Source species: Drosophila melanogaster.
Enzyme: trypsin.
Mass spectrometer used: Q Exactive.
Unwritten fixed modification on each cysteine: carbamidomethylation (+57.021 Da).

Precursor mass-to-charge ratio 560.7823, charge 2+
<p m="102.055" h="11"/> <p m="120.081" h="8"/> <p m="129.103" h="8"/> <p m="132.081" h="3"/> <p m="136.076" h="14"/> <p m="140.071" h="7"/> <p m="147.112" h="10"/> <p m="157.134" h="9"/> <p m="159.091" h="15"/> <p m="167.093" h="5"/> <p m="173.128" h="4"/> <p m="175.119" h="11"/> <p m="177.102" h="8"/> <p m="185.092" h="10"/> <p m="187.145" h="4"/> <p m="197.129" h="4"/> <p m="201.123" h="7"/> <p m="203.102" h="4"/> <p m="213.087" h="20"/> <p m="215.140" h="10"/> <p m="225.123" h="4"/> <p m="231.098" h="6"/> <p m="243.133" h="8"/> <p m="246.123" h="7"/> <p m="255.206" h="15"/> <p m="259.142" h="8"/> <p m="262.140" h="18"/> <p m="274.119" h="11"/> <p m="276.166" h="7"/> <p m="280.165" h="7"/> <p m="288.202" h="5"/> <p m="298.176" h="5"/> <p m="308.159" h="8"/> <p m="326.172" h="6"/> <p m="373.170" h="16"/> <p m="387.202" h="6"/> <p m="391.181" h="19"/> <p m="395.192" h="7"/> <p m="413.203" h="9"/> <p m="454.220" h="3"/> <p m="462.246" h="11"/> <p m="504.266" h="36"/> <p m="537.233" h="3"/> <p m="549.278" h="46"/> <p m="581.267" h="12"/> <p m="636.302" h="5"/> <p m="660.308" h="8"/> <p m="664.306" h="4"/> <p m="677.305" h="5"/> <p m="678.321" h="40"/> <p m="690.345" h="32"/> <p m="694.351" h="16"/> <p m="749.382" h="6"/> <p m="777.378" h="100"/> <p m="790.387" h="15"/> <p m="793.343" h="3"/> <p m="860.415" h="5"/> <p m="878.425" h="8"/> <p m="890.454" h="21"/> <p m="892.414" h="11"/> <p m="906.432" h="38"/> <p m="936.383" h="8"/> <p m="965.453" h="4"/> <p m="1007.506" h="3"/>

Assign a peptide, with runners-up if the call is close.
ETISWIEDK
Posterior probability: 99%

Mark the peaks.
147.112 = y1, 262.140 = y2, 391.181 = y3, 504.266 = y4, 690.345 = y5, 777.378 = y6, 890.454 = y7, 231.098 = b2, 129.103 = y1-H2O, 373.170 = y3-H2O, 213.087 = b2-H2O, 326.172 = b3-H2O, 413.203 = b4-H2O, 102.055 = a1, 203.102 = a2, 173.128 = IS-CO internal, 187.145 = TI-CO internal, 197.129 = TI-H2O internal, 201.123 = IS internal, 215.140 = TI internal, 225.123 = IE-H2O internal, 243.133 = IE internal, 246.123 = SW-CO internal, 274.119 = SW internal, 387.202 = ISW internal, 159.091 = imm(W)

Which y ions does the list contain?
y1, y2, y3, y4, y5, y6 and y7.

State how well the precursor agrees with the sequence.
Theoretical m/z 560.7797; mass error +4.7 ppm.

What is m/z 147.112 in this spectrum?
m/z 147.112 is assigned as y1, that is, the last residue (K), charge 1+.

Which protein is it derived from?
Spectrin beta chain (beta-Spec, Q00963), residues 963 to 971.